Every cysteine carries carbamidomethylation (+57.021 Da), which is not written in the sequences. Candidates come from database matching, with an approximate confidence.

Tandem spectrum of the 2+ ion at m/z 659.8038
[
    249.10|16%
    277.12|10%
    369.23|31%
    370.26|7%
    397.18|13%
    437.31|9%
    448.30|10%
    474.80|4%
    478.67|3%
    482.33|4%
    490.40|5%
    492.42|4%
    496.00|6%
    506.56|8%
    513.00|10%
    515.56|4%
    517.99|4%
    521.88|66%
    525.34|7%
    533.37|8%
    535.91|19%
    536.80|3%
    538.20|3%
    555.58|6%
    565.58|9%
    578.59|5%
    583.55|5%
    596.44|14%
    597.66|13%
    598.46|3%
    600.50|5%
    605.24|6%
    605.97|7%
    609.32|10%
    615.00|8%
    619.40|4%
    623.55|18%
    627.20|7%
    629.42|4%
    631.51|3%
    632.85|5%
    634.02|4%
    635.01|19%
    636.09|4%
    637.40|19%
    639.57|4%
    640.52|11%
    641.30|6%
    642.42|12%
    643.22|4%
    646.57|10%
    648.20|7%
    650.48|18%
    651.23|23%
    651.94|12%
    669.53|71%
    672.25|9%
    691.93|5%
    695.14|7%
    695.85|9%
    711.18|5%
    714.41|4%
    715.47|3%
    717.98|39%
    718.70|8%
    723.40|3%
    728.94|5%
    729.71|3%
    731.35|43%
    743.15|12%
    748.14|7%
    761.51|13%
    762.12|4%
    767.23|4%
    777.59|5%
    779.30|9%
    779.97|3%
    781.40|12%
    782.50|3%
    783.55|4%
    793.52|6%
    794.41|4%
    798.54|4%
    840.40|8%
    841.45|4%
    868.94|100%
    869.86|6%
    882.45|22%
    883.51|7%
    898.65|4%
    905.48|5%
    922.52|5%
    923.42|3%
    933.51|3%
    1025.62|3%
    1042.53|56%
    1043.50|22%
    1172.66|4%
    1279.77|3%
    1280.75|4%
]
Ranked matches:
1. YICTNAAQSYK 0.99
Modifications: only the fixed ones
Chemical formula: C57H87N15O19S
Precursor error: -7.0 ppm
Explained intensity: 26%
Taxon: Chlamydomonas reinhardtii
Neutral mass: 1317.593 Da
Annotation:
- 249.10: a2
- 277.12: b2
- 397.18: y3
- 437.31: b3
- 521.88: y9 2+
- 525.34: y4
- 538.20: b4
- 596.44: y5
- 723.40: b6
- 781.40: y7
- 782.50: y7 M+1
- 794.41: b7
- 882.45: y8
- 883.51: y8 M+1
- 905.48: b8-NH3
- 922.52: b8
- 923.42: b8 M+1
- 1042.53: y9
- 1043.50: y9 M+1
- 1172.66: b10

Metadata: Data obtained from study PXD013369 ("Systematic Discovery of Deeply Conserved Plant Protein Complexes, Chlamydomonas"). Organism(s): Chlamydomonas reinhardtii. The peptides come from proteins digested with trypsin. Fragments were measured at unit resolution, so match them within 0.5 m/z.